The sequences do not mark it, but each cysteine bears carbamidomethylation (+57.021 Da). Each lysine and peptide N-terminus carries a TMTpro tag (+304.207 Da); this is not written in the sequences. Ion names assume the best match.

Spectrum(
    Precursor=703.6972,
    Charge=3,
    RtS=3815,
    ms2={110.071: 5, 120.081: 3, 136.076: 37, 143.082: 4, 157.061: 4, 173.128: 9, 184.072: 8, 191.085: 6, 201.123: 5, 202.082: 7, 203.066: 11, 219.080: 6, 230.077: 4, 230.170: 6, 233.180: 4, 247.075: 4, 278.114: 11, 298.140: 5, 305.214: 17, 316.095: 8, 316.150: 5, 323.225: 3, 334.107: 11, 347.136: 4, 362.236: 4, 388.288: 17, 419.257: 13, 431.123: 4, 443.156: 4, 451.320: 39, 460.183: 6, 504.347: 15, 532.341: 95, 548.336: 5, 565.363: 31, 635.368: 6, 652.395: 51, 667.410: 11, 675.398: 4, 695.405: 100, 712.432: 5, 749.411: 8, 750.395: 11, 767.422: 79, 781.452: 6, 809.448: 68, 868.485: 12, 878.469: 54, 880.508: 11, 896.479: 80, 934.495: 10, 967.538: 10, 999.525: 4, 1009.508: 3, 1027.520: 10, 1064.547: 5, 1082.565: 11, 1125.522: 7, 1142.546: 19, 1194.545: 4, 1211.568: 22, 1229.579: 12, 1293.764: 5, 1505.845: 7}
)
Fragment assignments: 451.32 (y1 +K), 565.36 (y2 +N), 652.40 (y3 +S), 767.42 (y4 +D), 880.51 (y5 +L), 967.54 (y6 +S), 1082.57 (y7 +D), 362.24 (b1 +G), 419.26 (b2 +G), 532.34 (b3 +L), 695.41 (b4 +Y), 809.45 (b5 +N), 896.48 (b6 +S), 1027.52 (b7 +M), 1142.55 (b8 +D), 1229.58 (b9 +S), 548.34 (y2-NH3), 635.37 (y3-NH3), 749.41 (y4-H2O), 750.40 (y4-NH3), 1064.55 (y7-H2O), 878.47 (b6-H2O), 1009.51 (b7-H2O), 1125.52 (b8-NH3), 1211.57 (b9-H2O), 504.35 (a3), 667.41 (a4), 781.45 (a5), 868.49 (a6), 999.53 (a7), 173.13 (int(SL-CO)), 184.07 (int(NS-H2O)), 191.09 (int(SM-CO)), 201.12 (int(SL)), 202.08 (int(NS)), 203.07 (int(DS)), 219.08 (int(SM)), 247.08 (int(MD)), 278.11 (int(YN)), 298.14 (int(DSL-H2O)), 316.10 (int(SMD-H2O)), 316.15 (int(DSL)), 334.11 (int(SMD)), 136.08 (imm Y), 305.21 (tag ion)
ID: GGLYNSMDSLDSNK (prob. 99%)
Monoisotopic mass: 2108.0705 Da | Precursor error: -0.4 ppm | Intensity explained: 90% | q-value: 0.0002 | Order not fixed by the main ion series: none

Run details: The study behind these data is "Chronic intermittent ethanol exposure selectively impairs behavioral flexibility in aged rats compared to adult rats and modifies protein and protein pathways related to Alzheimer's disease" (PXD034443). The origin of the sample is Rattus norvegicus. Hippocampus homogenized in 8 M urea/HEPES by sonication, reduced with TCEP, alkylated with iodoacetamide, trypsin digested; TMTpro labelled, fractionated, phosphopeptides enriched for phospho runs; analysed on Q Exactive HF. The sample: material: hippocampus; time: aged (70 weeks old at start); tmt mix: ethanol gavage and water gavage rats; fraction: 1. The protease used was trypsin. The peptides were measured on Q Exactive HF.